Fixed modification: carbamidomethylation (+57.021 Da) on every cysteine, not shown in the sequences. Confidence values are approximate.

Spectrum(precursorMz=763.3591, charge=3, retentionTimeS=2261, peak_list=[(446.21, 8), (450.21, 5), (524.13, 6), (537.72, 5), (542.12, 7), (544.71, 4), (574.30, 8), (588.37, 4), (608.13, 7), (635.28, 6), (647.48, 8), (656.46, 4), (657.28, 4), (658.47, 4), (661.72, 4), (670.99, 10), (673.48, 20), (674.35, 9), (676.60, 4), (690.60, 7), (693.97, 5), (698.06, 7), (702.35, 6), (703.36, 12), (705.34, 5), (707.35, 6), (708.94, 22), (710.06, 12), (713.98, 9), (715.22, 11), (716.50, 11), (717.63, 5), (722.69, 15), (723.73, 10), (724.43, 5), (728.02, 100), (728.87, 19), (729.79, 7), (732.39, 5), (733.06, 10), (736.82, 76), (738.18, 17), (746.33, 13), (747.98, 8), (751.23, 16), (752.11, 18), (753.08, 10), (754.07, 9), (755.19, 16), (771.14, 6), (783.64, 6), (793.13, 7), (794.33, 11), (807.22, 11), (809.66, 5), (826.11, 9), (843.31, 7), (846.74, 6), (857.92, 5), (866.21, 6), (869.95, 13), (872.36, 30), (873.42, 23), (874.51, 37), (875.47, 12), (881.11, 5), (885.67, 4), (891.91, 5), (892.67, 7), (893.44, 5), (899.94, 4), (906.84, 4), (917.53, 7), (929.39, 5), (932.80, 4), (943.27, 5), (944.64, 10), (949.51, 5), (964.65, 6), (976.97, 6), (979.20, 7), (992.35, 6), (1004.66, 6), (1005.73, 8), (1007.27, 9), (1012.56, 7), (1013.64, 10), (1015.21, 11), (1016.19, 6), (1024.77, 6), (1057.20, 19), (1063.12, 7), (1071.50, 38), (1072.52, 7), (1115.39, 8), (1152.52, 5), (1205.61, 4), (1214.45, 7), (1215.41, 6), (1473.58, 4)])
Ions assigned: 446.21 = y4+, 574.30 = y5+ +Q, 702.35 = y6+ +Q, 872.36 = y8+ +GL, 976.97 = y17++, 1012.56 = y18++ +A, 738.18 = b6+, 1115.39 = b9+ +DFD, 1214.45 = b10+ +V, 673.48 = b11++ +M, 708.94 = b12++ +A, 1473.58 = b13+ +G, 736.82 = b13++, 794.33 = b14++ +L, 1015.21 = b18++, 1071.50 = b19++ +I, 1215.41 = b10+ iso1
Interpretation: TYACELDFDVMAGLQQDAIK (90%)
Formula: C99H154N24O34S2
Precursor mass error: +2.4 ppm
Matched intensity: 27%
Cleavages seen: 13 of 19
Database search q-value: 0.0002
From protein: Phenylalanine--tRNA ligase beta subunit (pheT, A0AAC9W4F7)
Organism: Eubacterium limosum

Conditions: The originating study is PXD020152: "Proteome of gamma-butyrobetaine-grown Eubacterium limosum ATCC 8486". The sample comes from Eubacterium limosum. Sample details: strain: ATCC 8486; genome: CP019962.1; material: cells; treatment: gamma-butyrobetaine as growth substrate; dose: 50 mM; medium: defined anaerobic low salt medium. The protease here was trypsin. MS/MS acquired on Orbitrap Fusion. Low-resolution MS/MS; allow 0.5 m/z on fragment masses.